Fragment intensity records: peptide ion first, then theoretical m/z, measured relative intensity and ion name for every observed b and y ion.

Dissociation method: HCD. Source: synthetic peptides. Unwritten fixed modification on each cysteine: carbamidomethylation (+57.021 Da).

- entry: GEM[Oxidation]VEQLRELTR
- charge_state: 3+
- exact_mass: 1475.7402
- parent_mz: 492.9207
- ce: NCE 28
175.119/28 <y1>
187.071/206 <b2>
276.167/7 <y2>
334.107/99 <b3>
337.701/32 <y5^2>
389.251/8 <y3>
394.243/44 <y6^2>
433.175/12 <b4>
458.272/139 <y7^2>
518.293/15 <y4>
522.793/518 <y8^2>
572.328/798 <y9^2>
645.845/1000 <y10^2>
710.367/4 <y11^2>

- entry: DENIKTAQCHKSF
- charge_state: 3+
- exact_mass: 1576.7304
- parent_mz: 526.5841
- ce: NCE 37
166.086/413 <y1>
245.077/1000 <b2>
253.118/223 <y2>
259.640/35 <y4^2>
339.655/74 <y5^2>
359.120/598 <b3>
381.213/393 <y3>
403.684/23 <y6^2>
439.203/98 <y7^2>
472.204/104 <b4>
489.727/226 <y8^2>
518.272/298 <y4>
553.774/781 <y9^2>
600.299/20 <b5>
610.316/267 <y10^2>
663.317/87 <b11^2>
667.338/295 <y11^2>
678.303/282 <y5>
701.346/76 <b6>
706.833/38 <b12^2>
731.859/25 <y12^2>
772.384/65 <b7>
806.361/79 <y6>
877.398/176 <y7>
900.442/44 <b8>
978.446/360 <y8>
1060.473/25 <b9>
1106.541/155 <y9>

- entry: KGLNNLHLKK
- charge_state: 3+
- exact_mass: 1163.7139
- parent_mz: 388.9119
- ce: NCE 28
147.113/402 <y1>
263.179/104 <y4^2>
275.208/203 <y2>
319.721/37 <y5^2>
388.292/285 <y3>
413.251/64 <b4>
433.764/161 <y7^2>
445.764/50 <b8^2>
490.306/168 <y8^2>
509.811/212 <b9^2>
518.817/1000 <y9^2>
525.351/416 <y4>
527.294/180 <b5>
638.435/78 <y5>
640.378/127 <b6>
752.478/70 <y6>
777.437/63 <b7>
866.521/215 <y7>
890.521/126 <b8>

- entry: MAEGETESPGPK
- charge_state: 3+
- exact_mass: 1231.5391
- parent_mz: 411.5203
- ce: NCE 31
147.113/246 <y1>
199.624/222 <y4^2>
203.085/841 <b2>
244.166/684 <y2>
301.187/731 <y3>
332.127/161 <b3>
389.149/106 <b4>
398.240/1000 <y4>
485.272/459 <y5>
614.314/231 <y6>
715.362/155 <y7>
901.426/104 <y9>

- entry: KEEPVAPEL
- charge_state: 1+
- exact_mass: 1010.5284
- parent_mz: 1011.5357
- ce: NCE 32
258.145/92 <b2>
358.197/645 <y3>
387.187/202 <b3>
429.234/179 <y4>
583.309/226 <b5>
625.356/289 <y6>
654.346/1000 <b6>
880.441/112 <b8>

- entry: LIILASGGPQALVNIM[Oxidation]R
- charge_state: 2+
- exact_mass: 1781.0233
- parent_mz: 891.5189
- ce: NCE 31
175.119/72 <y1>
227.175/1000 <b2>
322.154/99 <y2>
340.259/770 <b3>
435.238/60 <y3>
453.344/130 <b4>
524.381/78 <b5>
529.295/97 <y9^2>
549.281/339 <y4>
611.413/14 <b6>
629.832/35 <y12^2>
648.350/198 <y5>
665.351/50 <y13^2>
721.893/15 <y14^2>
761.434/211 <y6>
778.435/15 <y15^2>
832.471/119 <y7>
960.530/22 <y8>
1021.604/38 <b11>
1057.582/404 <y9>
1114.604/281 <y10>
1171.625/401 <y11>
1258.657/619 <y12>
1329.694/404 <y13>
1442.778/109 <y14>

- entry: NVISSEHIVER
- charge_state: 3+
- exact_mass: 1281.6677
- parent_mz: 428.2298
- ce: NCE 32
175.119/1000 <y1>
214.119/152 <b2>
304.162/531 <y2>
327.190/457 <y5^2>
403.230/434 <y3>
435.227/383 <y7^2>
478.743/803 <y8^2>
516.314/411 <y4>
535.285/267 <y9^2>
653.373/386 <y5>
782.416/144 <y6>
869.448/218 <y7>
956.480/386 <y8>

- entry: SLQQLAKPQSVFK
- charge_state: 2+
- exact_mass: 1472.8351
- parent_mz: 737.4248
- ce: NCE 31
147.113/200 <y1>
201.123/221 <b2>
294.181/440 <y2>
329.182/287 <b3>
393.250/51 <y3>
417.248/8 <y7^2>
452.766/6 <y8^2>
457.241/306 <b4>
480.282/112 <y4>
497.788/7 <b9^2>
509.308/24 <y9^2>
541.304/41 <b10^2>
570.325/210 <b5>
573.338/85 <y10^2>
608.340/27 <y5>
637.367/270 <y11^2>
641.362/160 <b6>
693.909/44 <y12^2>
705.393/1000 <y6>
769.457/27 <b7>
833.488/337 <y7>
866.509/9 <b8>
904.525/635 <y8>
994.568/19 <b9>
1017.609/377 <y9>
1081.600/44 <b10>
1145.668/211 <y10>
1180.668/88 <b11>
1273.726/61 <y11>
1327.737/37 <b12>

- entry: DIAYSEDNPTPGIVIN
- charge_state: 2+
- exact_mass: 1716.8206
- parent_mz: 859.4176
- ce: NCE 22
133.061/334 <y1>
229.118/218 <b2>
246.145/879 <y2>
300.155/366 <b3>
345.213/369 <y3>
463.219/243 <b4>
550.251/97 <b5>
612.372/1000 <y6>
713.419/54 <y7>
794.320/131 <b7>
810.472/313 <y8>
908.363/311 <b8>
924.515/99 <y9>
1039.542/33 <y10>
1106.464/538 <b10>
1168.584/33 <y11>
1255.616/83 <y12>
1260.538/120 <b12>
1373.622/385 <b13>
1418.680/65 <y13>
1472.690/472 <b14>
1585.774/45 <b15>